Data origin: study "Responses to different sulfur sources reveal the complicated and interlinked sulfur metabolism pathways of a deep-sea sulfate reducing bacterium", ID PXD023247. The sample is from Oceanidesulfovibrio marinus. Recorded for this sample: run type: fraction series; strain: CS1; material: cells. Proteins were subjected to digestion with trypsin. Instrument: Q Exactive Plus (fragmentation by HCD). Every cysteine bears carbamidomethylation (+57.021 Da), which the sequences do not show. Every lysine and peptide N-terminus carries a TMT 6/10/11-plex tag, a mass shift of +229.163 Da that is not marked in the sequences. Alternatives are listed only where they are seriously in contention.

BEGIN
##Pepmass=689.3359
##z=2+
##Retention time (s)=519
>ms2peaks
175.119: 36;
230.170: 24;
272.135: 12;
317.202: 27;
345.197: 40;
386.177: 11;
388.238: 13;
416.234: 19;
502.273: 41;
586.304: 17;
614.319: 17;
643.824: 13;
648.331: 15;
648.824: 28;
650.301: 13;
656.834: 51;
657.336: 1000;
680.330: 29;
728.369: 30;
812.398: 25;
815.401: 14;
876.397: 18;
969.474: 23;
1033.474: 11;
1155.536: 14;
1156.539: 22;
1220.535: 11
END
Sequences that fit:
1. DAM[Oxidation]SPEVNNR [99%]
Mods: oxidation on M3 | Elemental formula: C52[13C]4H93N16[15N]O21S | Calculated mass: 1376.6557 Da | Mass error: +1.1 ppm | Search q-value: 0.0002 | Measured neutral mass: 1376.657 Da | Order taken from the database: P5-E6, V7-N9
Peaks accounted for: 657.336 prec-CH4SO^2; 502.273 y4; 345.197 b1; 175.119 y1; 728.369 y6; 680.330 prec-H2O^2; 317.202 a1; 812.398 b6-CH4SO; 230.170 whole tag; 969.474 y9-CH4SO; 416.234 b2; 876.397 b6; 586.304 b4-CH4SO; 815.401 y7; 388.238 a2; 650.301 b4; 272.135 y2-NH3; 386.177 y3-NH3; 1033.474 y9